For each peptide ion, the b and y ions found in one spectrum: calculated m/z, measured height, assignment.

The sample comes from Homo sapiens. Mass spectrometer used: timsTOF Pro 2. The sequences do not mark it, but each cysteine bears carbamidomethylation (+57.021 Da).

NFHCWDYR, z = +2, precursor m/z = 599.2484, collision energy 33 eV
    (338.182 1.000) "y2"
    (399.178 0.660) "b3"
    (453.209 0.745) "y3"
    (639.289 0.582) "y4"
    (799.319 0.695) "y5"
    (860.314 0.752) "b6"
    (936.378 0.319) "y6"
    (1083.447 0.596) "y7"

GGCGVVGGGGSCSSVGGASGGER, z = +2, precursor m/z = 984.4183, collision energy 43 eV
    (332.102 0.517) "b4"
    (418.204 0.271) "y4"
    (431.171 1.000) "b5"
    (505.237 0.572) "y5"
    (530.239 0.253) "b6"
    (576.274 0.275) "y6"
    (587.261 0.572) "b7"
    (633.295 0.338) "y7"
    (644.282 0.353) "b8"
    (690.317 0.554) "y8"
    (701.304 0.186) "b9"
    (758.325 0.230) "b10"
    (789.385 0.323) "y9"
    (876.417 0.387) "y10"
    (963.449 0.375) "y11"
    (1092.420 0.182) "b13"
    (1210.512 0.383) "y13"
    (1335.542 0.238) "b16"
    (1438.598 0.234) "y17"

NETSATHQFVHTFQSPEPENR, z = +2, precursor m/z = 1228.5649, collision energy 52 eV
    (741.353 0.768) "y6"
    (869.375 0.545) "b8"
    (956.443 0.919) "y8"
    (1016.443 0.606) "b9"
    (1115.512 0.869) "b10"
    (1204.559 0.565) "y10"
    (1341.618 1.000) "y11"
    (1353.618 0.626) "b12"